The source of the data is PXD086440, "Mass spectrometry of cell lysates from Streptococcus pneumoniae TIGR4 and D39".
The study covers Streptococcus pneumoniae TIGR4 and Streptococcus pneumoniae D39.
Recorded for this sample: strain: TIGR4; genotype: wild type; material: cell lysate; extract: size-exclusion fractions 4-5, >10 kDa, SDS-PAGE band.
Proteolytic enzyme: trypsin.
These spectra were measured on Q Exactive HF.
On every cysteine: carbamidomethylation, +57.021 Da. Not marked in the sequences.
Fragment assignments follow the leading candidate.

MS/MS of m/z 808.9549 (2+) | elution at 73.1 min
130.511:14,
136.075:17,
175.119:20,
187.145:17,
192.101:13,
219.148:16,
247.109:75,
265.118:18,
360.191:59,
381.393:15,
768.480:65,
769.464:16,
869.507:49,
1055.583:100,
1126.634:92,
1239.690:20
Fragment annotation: 175.119 is y1; 768.480 is y8; 869.507 is y9; 1055.583 is y11; 1126.634 is y12; 1239.690 is y13; 265.118 is b2; 247.109 is b2-H2O; 360.191 is b3-H2O; 136.075 is imm. Y
Call: YTLLAGETPAVAAAIR
Certainty: 90%
Alternatives: none
Mods: none
Chemical formula: C73H121N19O22
Error: +1.2 ppm
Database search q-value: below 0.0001
From protein: Glycine--tRNA ligase beta subunit (glyS, Q04JM8)
Species: Streptococcus pneumoniae
Precursor neutral mass: 1615.895 Da
Order not shown by the fragments: Y1-T2, G6-E7, P9-I15